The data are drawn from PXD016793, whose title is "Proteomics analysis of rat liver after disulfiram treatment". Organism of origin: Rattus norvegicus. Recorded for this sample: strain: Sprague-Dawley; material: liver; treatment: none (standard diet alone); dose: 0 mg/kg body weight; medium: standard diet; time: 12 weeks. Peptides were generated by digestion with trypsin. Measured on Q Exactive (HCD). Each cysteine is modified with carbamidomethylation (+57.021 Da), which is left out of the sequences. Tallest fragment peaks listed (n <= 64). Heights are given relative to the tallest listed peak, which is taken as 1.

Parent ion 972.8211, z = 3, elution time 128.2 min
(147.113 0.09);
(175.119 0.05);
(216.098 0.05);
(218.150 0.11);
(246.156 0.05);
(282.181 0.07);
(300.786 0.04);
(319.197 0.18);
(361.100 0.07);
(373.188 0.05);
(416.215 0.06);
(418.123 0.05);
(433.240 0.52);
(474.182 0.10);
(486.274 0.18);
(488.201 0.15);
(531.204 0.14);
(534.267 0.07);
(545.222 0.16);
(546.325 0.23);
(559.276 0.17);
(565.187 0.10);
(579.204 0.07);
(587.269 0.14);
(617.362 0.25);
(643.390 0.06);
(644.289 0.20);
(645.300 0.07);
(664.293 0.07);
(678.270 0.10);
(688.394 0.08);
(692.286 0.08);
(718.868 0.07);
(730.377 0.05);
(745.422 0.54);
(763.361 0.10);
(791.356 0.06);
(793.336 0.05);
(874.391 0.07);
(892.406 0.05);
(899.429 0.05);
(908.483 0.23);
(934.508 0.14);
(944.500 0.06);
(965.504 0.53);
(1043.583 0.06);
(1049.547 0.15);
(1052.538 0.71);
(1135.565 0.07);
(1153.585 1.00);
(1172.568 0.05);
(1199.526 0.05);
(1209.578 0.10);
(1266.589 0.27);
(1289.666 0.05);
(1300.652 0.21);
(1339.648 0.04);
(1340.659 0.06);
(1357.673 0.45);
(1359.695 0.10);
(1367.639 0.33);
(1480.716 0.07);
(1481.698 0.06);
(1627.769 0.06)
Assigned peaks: 175.12: y(1) +R | 246.16: y(2) +A | 643.39: y(6) | 934.51: y(9) +SGF | 1049.55: y(10) +D | 1209.58: y(11) +C | 1266.59: y(12) +G | 1367.64: y(13) +T | 1480.72: y(14) +I | 1627.77: y(15) +F | 1135.57: y(20)²⁺ | 534.27: b(5) | 899.43: b(8) +LHD | 1289.67: b(11) +KYV | 718.87: b(12)²⁺ +F | 1172.57: b(10)-H2O | 282.18: a(3)
Sequence: [Gln->pyro-Glu]-QVVSHLHDKYVFITGCDSGFGNLLAR (confidence 0.99)
Elemental formula: C131H198N36O38S
Theoretical neutral mass: 2915.4388 Da
Bond coverage: 13 of 25
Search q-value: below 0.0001
Precursor neutral mass: 2915.441 Da